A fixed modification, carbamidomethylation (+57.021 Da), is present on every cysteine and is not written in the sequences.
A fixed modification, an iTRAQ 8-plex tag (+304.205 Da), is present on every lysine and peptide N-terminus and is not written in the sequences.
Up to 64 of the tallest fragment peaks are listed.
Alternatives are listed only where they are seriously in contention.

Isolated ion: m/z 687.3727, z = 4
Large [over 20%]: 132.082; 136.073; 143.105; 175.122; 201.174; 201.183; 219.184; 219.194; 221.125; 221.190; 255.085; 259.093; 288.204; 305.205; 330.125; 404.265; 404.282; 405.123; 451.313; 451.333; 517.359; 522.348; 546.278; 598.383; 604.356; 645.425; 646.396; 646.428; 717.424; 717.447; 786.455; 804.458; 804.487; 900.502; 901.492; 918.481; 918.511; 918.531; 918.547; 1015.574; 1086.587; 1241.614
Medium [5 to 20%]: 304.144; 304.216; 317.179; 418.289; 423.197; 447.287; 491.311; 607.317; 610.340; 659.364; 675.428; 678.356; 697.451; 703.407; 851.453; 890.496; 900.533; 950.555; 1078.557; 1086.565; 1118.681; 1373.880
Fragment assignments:
| m/z | ion |
|---|---|
| 330.125 | int(DDV) |
| 404.282 | b1 |
| 405.123 | int(SSDD) |
| 451.313 | y1 |
| 517.359 | b2 |
| 598.383 | y2 |
| 646.396 | b3 |
| 697.451 | y3 |
| 717.447 | b4 |
| 786.455 | b5-18 |
| 804.487 | b5 |
| 900.502 | b6-18 |
| 901.492 | b6-17 |
| 918.511 | b6 |
| 1015.574 | b7 |
| 1086.587 | b8 |
Best match: VIEASNPALVTFSSDDVVFK (confidence 99%)
Chemical formula: C111[13C]14H200N28[15N]2O38
Explained intensity: 32%
Backbone bonds with an ion: 11 of 19
Measured neutral mass: 2745.462 Da
Residues the ladder does not order: L9-V17

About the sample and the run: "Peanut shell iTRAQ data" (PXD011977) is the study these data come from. The sample analysed here came from Arachis hypogaea. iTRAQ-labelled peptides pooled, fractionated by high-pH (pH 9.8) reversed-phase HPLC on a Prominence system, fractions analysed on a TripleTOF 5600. Sample conditions: run type: fraction series; material: shell; extract: high-pH reversed-phase peptide fraction; itraq channels: mixed treatment conditions. The peptides result from digestion with trypsin. Source instrument: TripleTOF 5600.